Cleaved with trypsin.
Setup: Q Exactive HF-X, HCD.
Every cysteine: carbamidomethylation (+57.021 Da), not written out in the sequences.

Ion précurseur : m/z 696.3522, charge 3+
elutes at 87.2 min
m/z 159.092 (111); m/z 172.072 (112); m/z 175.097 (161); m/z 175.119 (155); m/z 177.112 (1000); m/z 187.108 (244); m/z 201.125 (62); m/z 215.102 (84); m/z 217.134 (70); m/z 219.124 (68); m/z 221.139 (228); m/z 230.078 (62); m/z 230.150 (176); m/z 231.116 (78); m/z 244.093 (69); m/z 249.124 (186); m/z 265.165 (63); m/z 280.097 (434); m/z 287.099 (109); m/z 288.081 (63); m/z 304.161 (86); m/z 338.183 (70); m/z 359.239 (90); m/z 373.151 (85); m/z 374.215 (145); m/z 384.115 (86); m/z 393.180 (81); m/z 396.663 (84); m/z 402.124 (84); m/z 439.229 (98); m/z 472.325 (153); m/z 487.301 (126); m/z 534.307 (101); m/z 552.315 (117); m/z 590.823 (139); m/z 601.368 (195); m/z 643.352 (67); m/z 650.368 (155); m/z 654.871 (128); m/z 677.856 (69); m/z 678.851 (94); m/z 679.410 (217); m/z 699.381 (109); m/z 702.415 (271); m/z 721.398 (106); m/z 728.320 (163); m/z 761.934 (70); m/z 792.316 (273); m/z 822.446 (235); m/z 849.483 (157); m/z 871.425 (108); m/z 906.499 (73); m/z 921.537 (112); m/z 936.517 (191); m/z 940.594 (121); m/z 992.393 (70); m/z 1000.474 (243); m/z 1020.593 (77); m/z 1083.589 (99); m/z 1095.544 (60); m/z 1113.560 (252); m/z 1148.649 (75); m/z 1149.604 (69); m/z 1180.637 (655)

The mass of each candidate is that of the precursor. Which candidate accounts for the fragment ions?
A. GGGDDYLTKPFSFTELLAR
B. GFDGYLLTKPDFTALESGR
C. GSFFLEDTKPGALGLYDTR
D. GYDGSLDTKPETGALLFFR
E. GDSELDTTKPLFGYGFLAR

A
b and y ions matched to peaks: 15 for A, 1 for B, 1 for C, 1 for D and 2 for E.

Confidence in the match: firm
Fragment ions:
172.072  b3
175.119  y1
230.078  GGD internal
287.099  b4
288.081  GDD internal
359.239  y3
384.115  b5-H2O
402.124  b5
472.325  y4
590.823  y10++
601.368  y5
654.871  y11++
702.415  y6
761.934  y13++
849.483  y7
936.517  y8
1083.589  y9
1180.637  y10